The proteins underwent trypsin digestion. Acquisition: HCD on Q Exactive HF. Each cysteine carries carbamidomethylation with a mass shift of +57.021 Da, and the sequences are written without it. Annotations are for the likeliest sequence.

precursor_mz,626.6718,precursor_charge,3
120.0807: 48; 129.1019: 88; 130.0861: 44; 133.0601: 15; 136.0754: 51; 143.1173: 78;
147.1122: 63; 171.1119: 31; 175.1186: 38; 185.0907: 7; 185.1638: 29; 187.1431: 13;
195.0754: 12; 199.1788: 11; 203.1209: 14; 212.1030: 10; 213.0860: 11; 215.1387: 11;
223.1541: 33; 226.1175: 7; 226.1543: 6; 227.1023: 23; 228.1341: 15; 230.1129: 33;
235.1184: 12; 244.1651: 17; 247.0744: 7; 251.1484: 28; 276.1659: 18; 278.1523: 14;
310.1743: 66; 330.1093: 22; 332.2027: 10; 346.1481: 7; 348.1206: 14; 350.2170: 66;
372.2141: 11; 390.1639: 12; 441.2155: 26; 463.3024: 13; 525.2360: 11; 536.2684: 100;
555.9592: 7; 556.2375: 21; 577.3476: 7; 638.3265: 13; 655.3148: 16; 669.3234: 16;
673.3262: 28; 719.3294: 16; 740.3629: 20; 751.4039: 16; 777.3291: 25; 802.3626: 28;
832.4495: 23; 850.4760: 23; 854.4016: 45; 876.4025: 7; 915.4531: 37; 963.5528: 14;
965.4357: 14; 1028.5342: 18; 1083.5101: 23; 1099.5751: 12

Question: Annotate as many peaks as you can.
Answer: {"147.1122": "y(1)", "310.1743": "y(2)", "536.2684": "y(4)", "673.3262": "y(5)", "802.3626": "y(6)", "915.4531": "y(7)", "1028.5342": "y(8)", "1099.5751": "y(9)", "555.9592": "y(14)+++", "350.2170": "b(3)", "463.3024": "b(4)", "577.3476": "b(5)", "850.4760": "b(8)", "963.5528": "b(9)", "129.1019": "y(1)-H2O", "130.0861": "y(1)-NH3", "655.3148": "y(5)-H2O", "332.2027": "b(3)-H2O", "185.1638": "a(2)", "223.1541": "int HI-CO", "227.1023": "int PE", "228.1341": "int IN", "235.1184": "int HP", "251.1484": "int HI", "390.1639": "int PEY", "136.0754": "Imm-Y"}

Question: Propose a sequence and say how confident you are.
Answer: LVHINTTALLEHPEYK - very high, 99%
Another precursor seems to contribute: GITQNALDYMK (2+, m/z 627.31): b(2) 171.1119, y(2) 278.1523, y(3) 441.2155, y(4) 556.2375, y(5) 669.3234, y(6) 740.3629, y(7) 854.4016, y(9) 1083.5101